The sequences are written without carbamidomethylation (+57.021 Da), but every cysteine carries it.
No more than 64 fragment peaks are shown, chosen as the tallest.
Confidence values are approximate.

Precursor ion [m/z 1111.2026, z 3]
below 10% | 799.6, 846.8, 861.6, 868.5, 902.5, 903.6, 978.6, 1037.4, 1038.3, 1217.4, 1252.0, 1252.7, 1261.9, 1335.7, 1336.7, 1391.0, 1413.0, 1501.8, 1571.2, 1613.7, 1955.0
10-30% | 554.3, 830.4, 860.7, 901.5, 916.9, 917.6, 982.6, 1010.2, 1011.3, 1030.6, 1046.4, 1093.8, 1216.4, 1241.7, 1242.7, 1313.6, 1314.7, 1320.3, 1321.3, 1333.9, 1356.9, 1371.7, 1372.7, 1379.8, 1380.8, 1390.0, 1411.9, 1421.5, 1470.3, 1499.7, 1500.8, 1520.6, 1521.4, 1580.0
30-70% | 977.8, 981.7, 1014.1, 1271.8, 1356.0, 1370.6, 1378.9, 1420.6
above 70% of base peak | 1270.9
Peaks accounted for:
554.3	y4
830.4	y6
901.5	y7
1030.6	y8
1313.6	y10
1370.6	y11
1499.7	y12
977.8	y16++
1046.4	y17++
1270.9	y21++
1320.3	y22++
1356.0	y23++
1420.6	y24++
1520.6	y26++
1014.1	y26+++
1241.7	b11
1378.9	b12
860.7	b15++
916.9	b16++
981.7	b17++
1010.2	b18++
1216.4	b21++
1252.0	b22++
1390.0	b24++
1261.9	y21-H2O++
902.5	y7 13C
1242.7	b11 13C
1314.7	y10 13C
1371.7	y11 13C
1379.8	b12 13C
1500.8	y12 13C
Candidate: YETVEAVPRPVHPDEIEGPWEAYITYDR (0.99)
Mods: none | Monoisotopic mass: 3330.5833 Da | Error: +0.8 ppm | Explained intensity: 64% | Backbone bonds with an ion: 15 of 27 | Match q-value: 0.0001 | Organism: Trypanosoma brucei | Neutral mass: 3330.586 Da | Order not shown by the fragments: Y1-E2, T3-V4, P8-V11, P13-E15, P19-W20, Y23-I24, T25-R28

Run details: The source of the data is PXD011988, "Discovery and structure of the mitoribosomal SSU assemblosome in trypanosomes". Derived from Trypanosoma brucei brucei TREU927. Sample details: strain: TREU927; material: affinity-purified mitoribosomal small subunit assembly intermediate. The peptides come from proteins digested with trypsin. Spectra were acquired on LTQ Orbitrap Elite. Low-resolution MS/MS; allow 0.5 m/z on fragment masses.